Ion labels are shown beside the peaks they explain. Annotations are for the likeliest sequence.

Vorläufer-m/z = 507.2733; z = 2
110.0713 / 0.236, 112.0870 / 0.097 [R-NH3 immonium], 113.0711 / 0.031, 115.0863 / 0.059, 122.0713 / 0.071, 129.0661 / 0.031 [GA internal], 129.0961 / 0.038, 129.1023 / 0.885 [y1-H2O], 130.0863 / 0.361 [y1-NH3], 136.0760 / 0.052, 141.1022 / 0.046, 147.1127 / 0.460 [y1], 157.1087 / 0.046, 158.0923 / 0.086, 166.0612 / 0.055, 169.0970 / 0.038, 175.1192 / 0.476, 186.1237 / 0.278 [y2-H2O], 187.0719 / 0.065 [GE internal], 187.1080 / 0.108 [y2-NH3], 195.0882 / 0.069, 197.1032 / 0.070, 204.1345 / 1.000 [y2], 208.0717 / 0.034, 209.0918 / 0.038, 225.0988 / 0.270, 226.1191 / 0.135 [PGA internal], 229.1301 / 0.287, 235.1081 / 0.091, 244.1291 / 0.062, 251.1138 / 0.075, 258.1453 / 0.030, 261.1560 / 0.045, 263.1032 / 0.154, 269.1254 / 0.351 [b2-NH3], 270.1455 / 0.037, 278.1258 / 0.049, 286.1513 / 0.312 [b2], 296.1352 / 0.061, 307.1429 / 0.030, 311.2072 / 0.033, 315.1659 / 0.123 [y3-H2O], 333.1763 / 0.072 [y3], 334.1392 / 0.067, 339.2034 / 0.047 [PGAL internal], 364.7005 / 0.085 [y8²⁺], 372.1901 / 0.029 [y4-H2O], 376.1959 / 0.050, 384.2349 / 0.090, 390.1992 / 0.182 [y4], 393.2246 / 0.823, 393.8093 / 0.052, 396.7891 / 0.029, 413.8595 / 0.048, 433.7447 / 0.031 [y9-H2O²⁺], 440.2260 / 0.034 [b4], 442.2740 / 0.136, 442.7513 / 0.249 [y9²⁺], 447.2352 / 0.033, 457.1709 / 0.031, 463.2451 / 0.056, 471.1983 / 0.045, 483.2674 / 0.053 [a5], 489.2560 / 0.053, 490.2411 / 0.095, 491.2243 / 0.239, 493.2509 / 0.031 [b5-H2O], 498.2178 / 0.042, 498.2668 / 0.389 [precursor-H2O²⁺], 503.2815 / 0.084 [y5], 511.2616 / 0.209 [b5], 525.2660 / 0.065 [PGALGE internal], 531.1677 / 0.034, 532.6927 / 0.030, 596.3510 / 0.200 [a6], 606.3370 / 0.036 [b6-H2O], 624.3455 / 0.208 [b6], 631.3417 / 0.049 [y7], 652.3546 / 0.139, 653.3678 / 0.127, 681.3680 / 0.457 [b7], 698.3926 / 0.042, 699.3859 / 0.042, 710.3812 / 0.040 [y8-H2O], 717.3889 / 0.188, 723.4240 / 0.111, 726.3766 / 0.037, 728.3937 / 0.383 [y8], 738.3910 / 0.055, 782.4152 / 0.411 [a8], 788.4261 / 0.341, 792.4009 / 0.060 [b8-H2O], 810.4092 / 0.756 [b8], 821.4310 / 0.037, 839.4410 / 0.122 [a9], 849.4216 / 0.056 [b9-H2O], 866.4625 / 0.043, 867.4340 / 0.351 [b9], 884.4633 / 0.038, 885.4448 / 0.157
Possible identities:
1) ERPGALGEGK [confident]
Molecular formula: C42H72N14O15; Bond coverage: 9 of 9; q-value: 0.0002; From protein: DNA-directed RNA polymerase subunit beta' (rpoC, A0A857DFG1); Position in protein: 505-514; Protein's organism: Dehalobacter restrictus; Observed mass: 1012.532 Da; Peptide ends: one end was not made by the enzyme; Stretches of unproven order: none

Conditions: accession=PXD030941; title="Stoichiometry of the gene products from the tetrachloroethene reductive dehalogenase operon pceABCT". Source organism: Dehalobacter restrictus. Digestion was done with trypsin. The spectra come from Orbitrap Exploris 480, and fragmentation was by HCD.